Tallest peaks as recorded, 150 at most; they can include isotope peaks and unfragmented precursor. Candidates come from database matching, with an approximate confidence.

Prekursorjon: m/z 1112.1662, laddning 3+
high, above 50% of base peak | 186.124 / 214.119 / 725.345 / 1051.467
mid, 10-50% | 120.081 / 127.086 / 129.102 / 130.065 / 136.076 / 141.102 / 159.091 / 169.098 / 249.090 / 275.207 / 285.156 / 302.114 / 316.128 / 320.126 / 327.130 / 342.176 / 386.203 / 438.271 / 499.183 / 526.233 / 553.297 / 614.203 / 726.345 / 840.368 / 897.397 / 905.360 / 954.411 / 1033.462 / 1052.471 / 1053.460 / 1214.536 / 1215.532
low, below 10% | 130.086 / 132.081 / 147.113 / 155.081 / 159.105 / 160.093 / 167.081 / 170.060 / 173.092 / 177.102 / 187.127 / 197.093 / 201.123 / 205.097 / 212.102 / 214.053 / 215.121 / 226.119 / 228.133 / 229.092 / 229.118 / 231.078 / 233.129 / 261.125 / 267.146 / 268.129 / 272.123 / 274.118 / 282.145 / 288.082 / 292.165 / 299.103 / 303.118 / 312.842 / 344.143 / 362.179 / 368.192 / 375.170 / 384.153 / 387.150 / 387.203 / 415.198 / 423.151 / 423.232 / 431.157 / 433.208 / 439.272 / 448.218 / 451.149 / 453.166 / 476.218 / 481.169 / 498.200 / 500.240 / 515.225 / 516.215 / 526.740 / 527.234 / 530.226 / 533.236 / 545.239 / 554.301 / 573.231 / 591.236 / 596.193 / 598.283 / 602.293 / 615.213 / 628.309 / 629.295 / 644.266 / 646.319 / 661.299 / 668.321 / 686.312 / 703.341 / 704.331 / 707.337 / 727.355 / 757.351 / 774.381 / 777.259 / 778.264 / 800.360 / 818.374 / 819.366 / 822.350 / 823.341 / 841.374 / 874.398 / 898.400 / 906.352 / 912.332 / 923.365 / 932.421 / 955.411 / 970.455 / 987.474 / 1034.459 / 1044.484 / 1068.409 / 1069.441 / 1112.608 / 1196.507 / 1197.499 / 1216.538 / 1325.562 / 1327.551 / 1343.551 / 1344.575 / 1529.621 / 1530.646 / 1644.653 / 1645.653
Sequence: NVATM[+15.9949]INNLGFDGVDIDWEYPGGN[+0.9840]GDDYKK (99%)
Modifications: oxidation on M5 and deamidation on N24
Backbone bonds with an ion: 20 of 29
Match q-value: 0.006
Observed mass: 3333.477 Da
Order taken from the database: N1-V2, G10-I16, D17-W18
Peak labels: y1+ 147.113, y2+ 275.207, y3+ 438.271, y4+ 553.297, y5+ 668.321, y6+ 725.345, y7+ 840.368, y8+ 897.397, y9+ 954.411, y10+ 1051.467, y10++ 526.233, y11+ 1214.536, y12+ 1343.551, y14+ 1644.653, b2+ 214.119, b3+ 285.156, b4+ 386.203, b5+ 533.236, b6+ 646.319, b8+ 874.398, b9+ 987.474, y1-H2O+ 129.102, y1-NH3+ 130.086, y6-H2O+ 707.337, y7-H2O+ 822.350, y7-NH3+ 823.341, y10-H2O+ 1033.462, y11-H2O+ 1196.507, y11-NH3+ 1197.499, y12-H2O+ 1325.562, b2-NH3+ 197.093, b3-H2O+ 267.146, b3-NH3+ 268.129, b4-H2O+ 368.192, b5-H2O+ 515.225, b5-NH3+ 516.215, b6-H2O+ 628.309, b6-NH3+ 629.295, b9-NH3+ 970.455, a2+ 186.124, internal-PG-CO 127.086, internal-PG 155.081, internal-AT 173.092, internal-GF-CO 177.102, internal-DI-CO 201.123, internal-GF 205.097, internal-PGG 212.102, internal-IN 228.133, internal-NN 229.092, internal-DI 229.118, internal-TM[+15.9949]-H2O 231.078, internal-M[+15.9949]I-CO 233.129, internal-TM[+15.9949] 249.090, internal-M[+15.9949]I 261.125, internal-DGV 272.123, internal-DW-CO 274.118, internal-N[+0.9840]GD 288.082, internal-YK 292.165, internal-DW 302.114, internal-WE 316.128, internal-ATM[+15.9949] 320.126, internal-PGGN[+0.9840] 327.130, internal-INN 342.176, internal-DID 344.143, internal-M[+15.9949]IN 375.170, internal-PGGN[+0.9840]G 384.153, internal-DGVD 387.150, internal-IDW 415.198, internal-DWE 431.157, internal-ATM[+15.9949]I 433.208, internal-TM[+15.9949]IN 476.218, internal-DIDW 530.226, immonium F 120.081, immonium Y 136.076, immonium W 159.091, immonium W 13C 160.093, a2+ 13C 187.127, b2+ 13C 215.121, internal-DW 13C 303.118, b4+ 13C 387.203, y3+ 13C 439.272, y4+ 13C 554.301, y6+ 13C 726.345, y7+ 13C 841.374, y8+ 13C 898.400, y9+ 13C 955.411, y10-H2O+ 13C 1034.459, y10+ 13C 1052.471, y11+ 13C 1215.532, y11+ 13C2 1216.538, y14+ 13C 1645.653

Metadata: The sample: material: conidial surface peptides (trypsin shaving); medium: potato dextrose agar. Protein digestion was performed with trypsin. The mass spectrometer used for acquisition was Q Exactive HF.